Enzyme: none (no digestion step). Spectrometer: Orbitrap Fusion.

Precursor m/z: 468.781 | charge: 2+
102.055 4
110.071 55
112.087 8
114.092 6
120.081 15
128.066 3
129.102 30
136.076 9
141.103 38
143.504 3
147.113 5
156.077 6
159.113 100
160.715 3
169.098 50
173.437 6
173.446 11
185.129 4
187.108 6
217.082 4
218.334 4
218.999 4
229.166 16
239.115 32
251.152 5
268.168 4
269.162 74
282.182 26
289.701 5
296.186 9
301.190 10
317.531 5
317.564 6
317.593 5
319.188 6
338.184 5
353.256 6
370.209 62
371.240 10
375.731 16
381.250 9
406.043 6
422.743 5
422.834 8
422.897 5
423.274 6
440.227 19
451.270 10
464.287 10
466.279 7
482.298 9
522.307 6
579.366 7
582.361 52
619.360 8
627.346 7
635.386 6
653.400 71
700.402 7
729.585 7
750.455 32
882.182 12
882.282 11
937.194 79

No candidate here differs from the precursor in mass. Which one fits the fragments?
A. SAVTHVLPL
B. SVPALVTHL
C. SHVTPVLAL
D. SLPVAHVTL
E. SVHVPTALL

The peptide is SVPALVTHL (B). b and y ions matched: 0 for A, 7 for B, 0 for C, 0 for D and 3 for E.

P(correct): 99%
Fragment annotation: 110.071 imm(H), 114.092 y1-H2O, 159.113 a2, 169.098 b2-H2O, 185.129 AL internal, 187.108 b2, 239.115 TH internal, 251.152 y2-H2O, 268.168 VPA internal, 269.162 y2, 282.182 PAL internal, 338.184 VTH internal, 370.209 y3, 375.731 y7^2, 381.250 VPAL internal, 451.270 y4-H2O, 482.298 PALVT internal, 582.361 y5, 619.360 PALVTH internal, 635.386 y6-H2O, 653.400 y6, 750.455 y7